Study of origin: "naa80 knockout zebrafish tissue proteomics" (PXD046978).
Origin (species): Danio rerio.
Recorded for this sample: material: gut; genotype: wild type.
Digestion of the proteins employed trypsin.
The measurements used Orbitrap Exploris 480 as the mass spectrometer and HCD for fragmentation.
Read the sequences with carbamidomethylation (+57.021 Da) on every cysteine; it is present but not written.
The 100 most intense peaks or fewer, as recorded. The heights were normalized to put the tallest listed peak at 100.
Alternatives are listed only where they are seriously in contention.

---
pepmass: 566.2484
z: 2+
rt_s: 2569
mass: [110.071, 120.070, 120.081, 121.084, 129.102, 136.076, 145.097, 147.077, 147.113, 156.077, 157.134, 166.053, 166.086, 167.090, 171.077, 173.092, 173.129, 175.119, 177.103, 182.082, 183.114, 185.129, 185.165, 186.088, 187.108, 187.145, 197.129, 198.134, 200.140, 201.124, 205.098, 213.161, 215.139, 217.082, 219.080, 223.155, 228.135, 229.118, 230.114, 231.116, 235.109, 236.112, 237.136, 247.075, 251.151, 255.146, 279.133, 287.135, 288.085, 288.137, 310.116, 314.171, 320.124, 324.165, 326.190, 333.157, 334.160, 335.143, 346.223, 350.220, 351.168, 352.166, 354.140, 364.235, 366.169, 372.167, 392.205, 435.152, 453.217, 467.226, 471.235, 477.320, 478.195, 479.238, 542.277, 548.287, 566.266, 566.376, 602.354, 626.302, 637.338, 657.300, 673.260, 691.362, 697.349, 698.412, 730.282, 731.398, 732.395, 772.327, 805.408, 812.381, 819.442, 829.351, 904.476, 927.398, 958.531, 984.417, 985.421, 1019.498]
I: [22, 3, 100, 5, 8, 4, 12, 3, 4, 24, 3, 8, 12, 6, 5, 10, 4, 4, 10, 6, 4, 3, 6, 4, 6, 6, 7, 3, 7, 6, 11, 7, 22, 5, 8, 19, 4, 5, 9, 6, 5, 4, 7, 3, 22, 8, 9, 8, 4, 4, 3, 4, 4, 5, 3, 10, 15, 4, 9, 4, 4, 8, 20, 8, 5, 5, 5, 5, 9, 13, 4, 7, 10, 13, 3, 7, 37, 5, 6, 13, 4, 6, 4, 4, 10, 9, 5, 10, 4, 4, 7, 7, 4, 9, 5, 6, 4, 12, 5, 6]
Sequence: FGDDAFSHVH (99%)
PTMs: none
Precursor error: +3.6 ppm
Share of listed intensity explained: 33%
Cleavages seen: 9 of 9
Order not shown by the fragments: none
Interpreted peaks: Imm-H (110.07); Imm-F (120.08); Imm-F iso1 (121.08); y1 (156.08); a2 (177.10); b2 (205.10); y2-18 (237.14); y2 (255.15); int(GDD) (288.09); b3 (320.12); int(SHV) (324.17); int(FSH) (372.17); y3 (392.21); b4 (435.15); int(FSHV) (471.24); y4 (479.24); y5 (626.30); y6 (697.35); y8 (927.40); y9 (984.42); y9 iso1 (985.42)